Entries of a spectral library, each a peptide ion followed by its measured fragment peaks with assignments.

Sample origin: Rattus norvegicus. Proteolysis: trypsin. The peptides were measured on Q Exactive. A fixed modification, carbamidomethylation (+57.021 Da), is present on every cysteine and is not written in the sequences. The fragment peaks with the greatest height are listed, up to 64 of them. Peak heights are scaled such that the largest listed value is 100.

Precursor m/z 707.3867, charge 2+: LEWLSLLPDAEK
102.055 <5>[immonium E] 120.081 <5>
129.102 <3>[y1-H2O] 130.065 <6>
132.081 <3> 147.113 <3>[y1]
159.092 <99>[immonium W] 170.060 <3>
187.087 <3> 191.082 <2>
200.143 <3> 201.124 <5>[int. LS]
213.087 <4>[int. PD] 215.139 <28>[a2]
227.175 <2>[int. LL] 236.880 <2>
240.135 <3> 243.134 <34>[b2]
255.149 <9> 258.145 <2>[y2-H2O]
272.176 <27>[int. WL-CO] 276.156 <3>[y2]
283.144 <2> 284.124 <8>[int. PDA]
288.135 <3>[int. EW-CO] 296.196 <6>[int. LSL-H2O]
298.118 <2>[int. EW-H2O] 300.172 <6>[int. WL]
314.209 <5>[int. LSL] 316.128 <5>[int. EW]
347.192 <15>[y3] 369.192 <5>
384.192 <4> 397.206 <2>[int. LPDA]
411.201 <2>[b3-H2O] 413.167 <14>[int. PDAE]
425.238 <3> 429.213 <25>[b3]
431.176 <2> 462.217 <5>[y4]
476.959 <2> 482.275 <4>
498.231 <3> 514.301 <2>
526.249 <3> 541.258 <10>[y5-H2O]
559.272 <100>[y5] 568.798 <2>
611.317 <4>[b5-H2O] 629.324 <3>[b5]
654.342 <2>[y6-H2O] 672.355 <31>[y6]
726.362 <2> 773.395 <5>
785.439 <18>[y7] 839.510 <3>
872.471 <78>[y8] 953.549 <3>
958.259 <3> 985.555 <33>[y9]
1090.335 <3> 1154.613 <5>[y10-NH3]
1171.632 <17>[y10] 1317.794 <3>
Assignment confidence: 99%

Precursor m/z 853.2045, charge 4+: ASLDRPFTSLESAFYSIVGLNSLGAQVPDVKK
270.108 <7> 275.208 <9>[y2]
283.144 <8> 312.156 <8>[b6-NH3++]
346.176 <7>[int. PFT] 374.275 <7>[y3]
380.159 <8>[int. FYS-H2O] 398.171 <8>[int. FYS]
440.251 <8>[int. PDVK] 543.289 <8>[b5]
556.218 <30> 586.356 <84>[y5]
685.419 <16>[y6] 787.408 <12>[b7]
813.482 <7>[y7] 832.435 <8>
856.510 <7> 870.442 <8>[b8-H2O]
884.514 <13>[y8] 888.453 <14>[b8]
939.482 <13> 941.540 <55>[y9]
947.490 <11>[a9] 957.476 <25>[b9-H2O]
971.529 <8> 975.486 <43>[b9]
1054.621 <22>[y10] 1060.581 <12>[a10]
1068.581 <54> 1088.570 <44>[b10]
1105.595 <15> 1141.656 <20>[y11]
1215.648 <9> 1217.615 <28>[b11]
1255.705 <35>[y12] 1286.634 <46>[b12-H2O]
1304.649 <16>[b12] 1339.581 <15>
1347.690 <9>[a13] 1368.782 <8>[y13]
1375.684 <38>[b13] 1425.805 <89>[y14]
1435.718 <16> 1462.733 <9>
1522.734 <16>[b14] 1524.867 <33>[y15]
1590.362 <11> 1602.371 <29>
1724.977 <49>[y17] 1825.916 <27>
2036.003 <19> 2063.048 <8>
2283.638 <7> 2286.812 <43>
2322.231 <10>[y22] 2456.426 <16>
2532.770 <9> 2549.579 <28>
2558.288 <100> 2831.585 <52>
2856.932 <11> 3052.193 <40>
3158.762 <8> 3289.301 <21>
Assignment confidence: 99%

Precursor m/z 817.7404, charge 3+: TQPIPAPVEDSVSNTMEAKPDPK
169.097 <19>[int. PA] 171.149 <4>
175.119 <4> 183.149 <46>[int. PI-CO]
187.144 <5> 195.076 <19>
197.128 <6>[int. PV] 202.118 <5>[a2]
211.145 <16>[int. PI] 212.103 <8>[b2-H2O]
226.155 <8>[y2-H2O] 230.113 <71>[b2]
244.166 <100>[y2] 266.149 <5>[int. PAP]
276.155 <5> 286.139 <9>
326.170 <9>[int. PVE] 327.168 <10>[b3]
357.213 <4> 379.235 <6>[int. PIPA]
412.259 <4> 413.169 <5>
440.251 <6>[b4] 441.197 <12>[int. PVED]
456.245 <26>[y4] 494.261 <4>[int. PAPVE]
503.133 <4> 609.293 <16>[y11++]
655.376 <6>[y6] 719.335 <9>
759.381 <4> 784.415 <4>[y7]
824.882 <5> 914.429 <12>
958.465 <6> 974.420 <4>
988.463 <10> 990.467 <6>
997.482 <15>[y19-H2O++] 1009.573 <5>
1016.501 <5>[y9] 1087.520 <14>
1217.597 <21>[y11] 1275.551 <4>
1316.647 <4>[y12] 1331.625 <5>
1338.620 <7> 1340.638 <4>
1403.683 <13>[y13] 1436.647 <4>
1519.712 <8>[b15-NH3] 1556.725 <8>
1600.733 <32> 1633.899 <77>
1647.735 <7>[y15] 1656.779 <9>
1768.799 <84> 1843.850 <18>
1843.871 <79>[y17] 2011.969 <94>[y19]
2152.970 <40> 2222.079 <23>[y21]
2399.234 <15> 2402.090 <19>
Assignment confidence: 99%

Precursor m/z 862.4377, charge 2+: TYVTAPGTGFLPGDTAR
120.081 <1>[immonium F] 129.102 <1>
136.076 <7>[immonium Y] 155.081 <2>[int. PG]
175.119 <3>[y1] 183.113 <2>[int. VT-H2O]
201.123 <3>[int. VT] 212.104 <1>
226.119 <1>[int. APG] 236.405 <2>
237.123 <18>[a2] 249.160 <3>
254.149 <2>[int. VTA-H2O] 256.128 <5>[int. PGT]
263.140 <1>[int. YV] 265.118 <23>[b2]
272.160 <1>[int. VTA] 277.154 <1>
291.133 <2> 318.145 <1>
346.175 <4>[b3-H2O] 347.205 <7>[y3]
362.203 <1> 364.186 <5>[b3]
390.203 <2> 391.198 <2>
401.182 <2> 419.189 <6>
432.222 <1> 437.204 <1>
447.223 <6>[b4-H2O] 460.223 <3>
465.235 <4>[b4] 490.268 <1>
500.253 <2> 508.282 <1>
518.260 <2>[b5-H2O] 536.270 <3>[b5]
568.310 <1> 573.307 <2>
599.281 <2>[y6-NH3] 616.304 <20>[y6]
630.827 <2> 721.384 <1>
729.388 <3>[y7] 757.354 <4>
876.458 <2>[y8] 933.471 <7>[y9]
1034.519 <2>[y10] 1091.543 <6>[y11]
1155.587 <1> 1170.596 <6>[y12-H2O]
1188.599 <100>[y12] 1259.636 <7>[y13]
1360.704 <13> 1459.751 <3>[y15]
Assignment confidence: 99%